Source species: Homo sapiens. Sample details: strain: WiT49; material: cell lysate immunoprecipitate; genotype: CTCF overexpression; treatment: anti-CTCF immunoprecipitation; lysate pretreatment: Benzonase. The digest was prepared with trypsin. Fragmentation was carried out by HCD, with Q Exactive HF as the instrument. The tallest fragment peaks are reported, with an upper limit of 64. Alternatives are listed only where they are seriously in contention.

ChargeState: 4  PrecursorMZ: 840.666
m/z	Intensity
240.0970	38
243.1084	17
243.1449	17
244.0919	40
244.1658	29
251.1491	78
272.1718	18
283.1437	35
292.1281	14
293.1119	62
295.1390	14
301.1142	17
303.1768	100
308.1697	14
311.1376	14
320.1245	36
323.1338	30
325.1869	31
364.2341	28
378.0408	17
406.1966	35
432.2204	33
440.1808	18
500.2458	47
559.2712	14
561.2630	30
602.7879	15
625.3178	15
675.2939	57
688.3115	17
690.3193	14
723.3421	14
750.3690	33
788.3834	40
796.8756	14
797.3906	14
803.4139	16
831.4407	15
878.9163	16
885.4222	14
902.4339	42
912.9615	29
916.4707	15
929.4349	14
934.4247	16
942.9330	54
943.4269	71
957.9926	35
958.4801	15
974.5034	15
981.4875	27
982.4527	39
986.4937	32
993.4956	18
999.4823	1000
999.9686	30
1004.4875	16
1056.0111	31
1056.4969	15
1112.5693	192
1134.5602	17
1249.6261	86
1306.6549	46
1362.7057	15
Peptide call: ADNKFNK[Carbamidomethyl]EQQNAFYEILHLPNLNEEQR
Reliability: very low
Other possibilities: ADNKFNKE[Carbamidomethyl]QQNAFYEILHLPNLNEEQR (very low); [Carbamidomethyl]-ADNKFNKEQQNAFYEILHLPNLNEEQR (very low)
Measured neutral mass: 3358.635 Da
Ion assignments (top candidate):
243.11	int. QN
243.14	int. NK
244.09	int. NE
251.15	int. LH
283.14	int. FY-28
293.11	int. YE
301.11	b3
303.18	y2
311.14	int. FY
325.19	int. LPN
364.23	int. ILH
406.20	int. YEI
432.22	y3
440.18	int. FYE
500.25	y8(2+)
561.26	y4
625.32	y10(2+)
690.32	b6
723.34	b12(2+)
788.38	y6
796.88	b13(2+)
902.43	y7
934.42	b15-17(2+)
942.93	b15(2+)
943.43	b15(2+) isotope
957.99	y15(2+)
982.45	y8-17
999.48	y8
1004.49	b8
1056.01	b17(2+)
1112.57	y9
1249.63	y10
1362.71	y11